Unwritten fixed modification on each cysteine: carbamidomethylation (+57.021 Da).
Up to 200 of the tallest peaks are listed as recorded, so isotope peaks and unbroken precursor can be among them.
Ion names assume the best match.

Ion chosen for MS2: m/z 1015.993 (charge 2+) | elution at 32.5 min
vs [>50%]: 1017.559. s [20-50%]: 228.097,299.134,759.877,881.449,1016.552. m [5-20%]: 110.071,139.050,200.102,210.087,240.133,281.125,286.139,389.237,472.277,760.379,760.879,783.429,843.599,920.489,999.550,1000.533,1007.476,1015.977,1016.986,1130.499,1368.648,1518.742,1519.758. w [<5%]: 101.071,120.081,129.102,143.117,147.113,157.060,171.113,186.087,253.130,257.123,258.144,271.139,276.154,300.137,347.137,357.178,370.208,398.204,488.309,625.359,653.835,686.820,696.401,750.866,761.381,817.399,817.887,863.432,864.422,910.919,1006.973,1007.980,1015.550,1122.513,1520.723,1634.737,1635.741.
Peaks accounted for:
299.134 b4
228.097 b3
759.877 y14++
760.379 y14++ M+1
1518.742 y14
281.125 b4-H2O
210.087 b3-H2O
1519.758 y14 M+1
920.489 y8
760.879 y14++ M+2
1007.476 prec-NH3++
389.237 y3
139.050 b2-H2O
286.139 int(AVD)
110.071 H immonium
200.102 a3
783.429 y7
398.204 b5
653.835 y12++
1007.980 prec-NH3++ M+1
157.060 b2
258.144 y2-H2O
271.139 a4
488.309 y4
300.137 b4 M+1
761.381 y14++ M+3
129.102 y1-H2O
625.359 y5
750.866 y14-H2O++
817.399 y15++
1006.973 prec-H2O++
370.208 a5
357.178 int(AAVD)
147.113 y1
696.401 y6
276.154 y2
143.117 int(AV-CO)
171.113 int(AV)
Candidate: (ac)-GGAAVDPDSGLEHSAHVLEK [85%]
Modifications: acetylation on the N-terminus | Elemental formula: C86H135N25O32 | Backbone bonds with an ion: 14 of 19 | Species: Homo sapiens

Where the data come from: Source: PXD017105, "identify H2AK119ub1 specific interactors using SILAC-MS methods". Species sampled: Homo sapiens. SILAC-labelled 293T nuclear extract; pull-down with biotinylated H2A or H2AK119ub1 mononucleosomes on streptavidin beads; light and heavy eluates combined, in-gel digested; nano-LC-MS/MS on Easy nLC 1000 with Q Exactive. Sample details: strain: HEK293T; material: nuclear extract pull-down; extract: mononucleosome pull-down, in-gel digest; bait: H2AK119ub1 mononucleosome and unmodified H2A mononucleosome mixed. Digestion of the proteins employed trypsin. Instrument = Q Exactive; fragmentation = HCD.